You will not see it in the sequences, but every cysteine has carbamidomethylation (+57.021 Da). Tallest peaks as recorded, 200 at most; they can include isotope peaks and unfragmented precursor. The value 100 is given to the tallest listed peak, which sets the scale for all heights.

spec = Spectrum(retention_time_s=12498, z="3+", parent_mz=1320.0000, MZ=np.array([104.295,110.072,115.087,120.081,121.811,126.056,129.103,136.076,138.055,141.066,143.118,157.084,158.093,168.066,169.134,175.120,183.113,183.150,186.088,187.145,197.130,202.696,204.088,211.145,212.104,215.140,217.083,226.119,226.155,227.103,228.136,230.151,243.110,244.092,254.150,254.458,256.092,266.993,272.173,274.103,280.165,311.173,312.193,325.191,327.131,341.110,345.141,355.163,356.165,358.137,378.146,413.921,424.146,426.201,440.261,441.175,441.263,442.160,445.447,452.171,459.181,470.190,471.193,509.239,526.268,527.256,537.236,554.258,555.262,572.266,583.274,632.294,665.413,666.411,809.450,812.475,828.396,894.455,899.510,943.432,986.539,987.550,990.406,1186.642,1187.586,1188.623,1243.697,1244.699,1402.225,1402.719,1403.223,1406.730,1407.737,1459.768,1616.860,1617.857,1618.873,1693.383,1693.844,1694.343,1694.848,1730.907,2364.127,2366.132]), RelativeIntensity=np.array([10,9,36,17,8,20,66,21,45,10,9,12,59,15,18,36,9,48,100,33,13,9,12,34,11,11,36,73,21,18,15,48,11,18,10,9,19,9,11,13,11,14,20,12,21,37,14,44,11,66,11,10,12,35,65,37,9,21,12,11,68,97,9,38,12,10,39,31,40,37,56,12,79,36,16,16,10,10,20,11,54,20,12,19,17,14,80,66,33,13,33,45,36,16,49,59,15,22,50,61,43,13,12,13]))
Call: NAGDTLPQEDLPLTKPEMFENPLYGSLSSFPKPAPR as its M+1 isotope [90%]
PTMs: none; Protein: Phosphatidylinositol 3,4,5-trisphosphate 5-phosphatase 1 (INPP5D, Q92835); Precursor neutral mass: 3956.978 Da (M+1 peak); Residues whose order the peaks leave open: N1-A2, P7-L11, P12-K15, P16-E20, P22-L23, S26-L27, P31-K32, P33-A34
What each peak is: {"175.120": "y1", "272.173": "y2", "440.261": "y4", "665.413": "y6", "812.475": "y7", "899.510": "y8", "986.539": "y9", "1186.642": "y11", "1243.697": "y12", "1406.730": "y13", "1616.860": "y15", "1730.907": "y16", "2364.127": "y21", "1402.225": "y25++", "1693.383": "y30++", "186.088": "b2", "243.110": "b3", "358.137": "b4", "459.181": "b5", "572.266": "b6", "341.110": "b4-NH3", "441.175": "b5-H2O", "442.160": "b5-NH3", "554.258": "b6-H2O", "158.093": "a2", "183.150": "int. LP-CO", "187.145": "int. TL-CO", "197.130": "int. TL-H2O", "211.145": "int. LP", "212.104": "int. NP", "215.140": "int. TL", "217.083": "int. DT", "226.119": "int. PQ", "226.155": "int. KP", "227.103": "int. PE", "230.151": "int. TK", "244.092": "int. EN", "256.092": "int. GDT-H2O", "274.103": "int. GDT", "312.193": "int. TLP", "345.141": "int. AGDT", "355.163": "int. PQE", "470.190": "int. PQED", "583.274": "int. PQEDL", "120.081": "imm(F)", "136.076": "imm(Y)", "356.165": "int. PQE 13C", "441.263": "y4 13C", "471.193": "int. PQED 13C", "555.262": "b6-H2O 13C", "666.411": "y6 13C", "987.550": "y9 13C", "1244.699": "y12 13C", "1402.719": "y25++ 13C", "1403.223": "y25++ 13C2", "1407.737": "y13 13C", "1617.857": "y15 13C", "1618.873": "y15 13C2"}

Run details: Species sampled: Homo sapiens. The sample: material: peripheral blood mononuclear cells; treatment: inflammatory stimulation plus dexamethasone; extract: nuclear proteins; method: Q Exactive LC-MS/MS. Digestion of the proteins employed trypsin. These are HCD spectra.